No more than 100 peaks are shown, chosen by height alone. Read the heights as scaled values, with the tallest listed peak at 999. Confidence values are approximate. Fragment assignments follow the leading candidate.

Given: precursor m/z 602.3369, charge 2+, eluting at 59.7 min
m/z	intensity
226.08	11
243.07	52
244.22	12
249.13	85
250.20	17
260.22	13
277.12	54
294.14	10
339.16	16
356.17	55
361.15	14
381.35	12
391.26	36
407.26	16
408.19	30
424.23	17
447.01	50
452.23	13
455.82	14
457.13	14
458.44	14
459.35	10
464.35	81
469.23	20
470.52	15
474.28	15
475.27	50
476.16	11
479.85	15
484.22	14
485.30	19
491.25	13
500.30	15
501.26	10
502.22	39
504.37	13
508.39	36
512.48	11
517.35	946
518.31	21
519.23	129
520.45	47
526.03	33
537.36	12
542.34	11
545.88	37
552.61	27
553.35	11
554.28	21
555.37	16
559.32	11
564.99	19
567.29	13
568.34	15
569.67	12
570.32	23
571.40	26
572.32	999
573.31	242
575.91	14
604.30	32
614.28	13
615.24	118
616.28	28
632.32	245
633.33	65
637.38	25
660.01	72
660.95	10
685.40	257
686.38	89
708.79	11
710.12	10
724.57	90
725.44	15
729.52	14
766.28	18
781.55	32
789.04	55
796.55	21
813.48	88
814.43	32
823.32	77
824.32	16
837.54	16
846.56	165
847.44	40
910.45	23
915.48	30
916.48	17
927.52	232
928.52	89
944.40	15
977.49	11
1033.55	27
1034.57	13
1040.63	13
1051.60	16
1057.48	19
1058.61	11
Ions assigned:
243.07	y(2)-NH3
249.13	a(2)
277.12	b(2)
391.26	b(3)
464.35	y(8)^2
475.27	y(4)
476.16	y(4)+i
502.22	b(4)-NH3
519.23	b(4)
554.28	y(5)-H2O
572.32	y(5)
573.31	y(5)+i
615.24	b(5)-NH3
616.28	b(5)-NH3+i
632.32	b(5)
633.33	b(5)+i
685.40	y(6)
686.38	y(6)+i
813.48	y(7)
814.43	y(7)+i
910.45	y(8)-NH3
927.52	y(8)
928.52	y(8)+i
Assignment: YLNQIPSQLK
Confidence: 90%
Molecular formula: C55H90N14O16
Calculated mass: 1202.6659 Da
Matched intensity: 53%
Bond coverage: 5 of 9
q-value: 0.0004
Cleavage: one end was not made by the enzyme
Stretches of unproven order: Y1-L2, S7-K10

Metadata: Species listed for the study: Mesomycoplasma hyopneumoniae 232 and Mycoplasma feriruminatoris. The sample: strain: 232; material: cells; medium: Hayflick medium without glucose with 0.5% sodium pyruvate; time: 48 h growth. Proteolysis was carried out with trypsin. Tandem mass spectra were obtained on LTQ Orbitrap Velos by means of CID fragmentation. Fragments were measured at unit resolution, so match them within 0.5 m/z.